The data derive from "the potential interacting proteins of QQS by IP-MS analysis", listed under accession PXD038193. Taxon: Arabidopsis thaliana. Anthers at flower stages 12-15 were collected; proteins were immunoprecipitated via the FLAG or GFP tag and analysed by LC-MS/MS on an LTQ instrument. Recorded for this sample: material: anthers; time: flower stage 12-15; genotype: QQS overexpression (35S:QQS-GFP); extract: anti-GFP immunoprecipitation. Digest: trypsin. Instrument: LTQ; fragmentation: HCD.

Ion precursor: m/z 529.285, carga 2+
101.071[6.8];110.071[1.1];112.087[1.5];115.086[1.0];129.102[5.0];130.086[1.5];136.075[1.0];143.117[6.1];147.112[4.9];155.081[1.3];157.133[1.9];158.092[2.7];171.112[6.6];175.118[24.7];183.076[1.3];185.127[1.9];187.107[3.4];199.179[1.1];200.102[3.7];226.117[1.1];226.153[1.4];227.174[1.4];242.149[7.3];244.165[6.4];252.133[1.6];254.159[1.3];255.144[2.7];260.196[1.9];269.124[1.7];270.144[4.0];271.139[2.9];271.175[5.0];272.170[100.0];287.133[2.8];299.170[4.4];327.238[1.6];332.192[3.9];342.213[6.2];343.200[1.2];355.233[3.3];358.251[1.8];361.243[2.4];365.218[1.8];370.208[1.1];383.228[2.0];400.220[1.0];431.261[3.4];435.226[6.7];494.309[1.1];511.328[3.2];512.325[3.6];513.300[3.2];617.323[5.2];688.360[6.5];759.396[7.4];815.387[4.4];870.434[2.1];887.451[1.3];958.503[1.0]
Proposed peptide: VAQAAGEVGQK
Match confidence: 99%
Formula: C44H76N14O16 | Theoretical neutral mass: 1056.5564 Da | Matched intensity: 30% | Residues the ladder does not order: V1-A2, G6-E7, G9-Q10
Fragment matches: 101.07: Q immonium; 129.10: y1-H2O+; 130.09: y1-NH3+; 143.12: a2+; 147.11: y1+; 171.11: b2+; 200.10: internal AAG; 271.14: internal AQA; 271.18: a3+; 299.17: b3+; 332.19: y3+; 342.21: a4+; 370.21: b4+; 431.26: y4+; 435.23: y9-H2O++; 617.32: y6+; 688.36: y7+; 759.40: y8+; 870.43: y9-NH3+; 887.45: y9+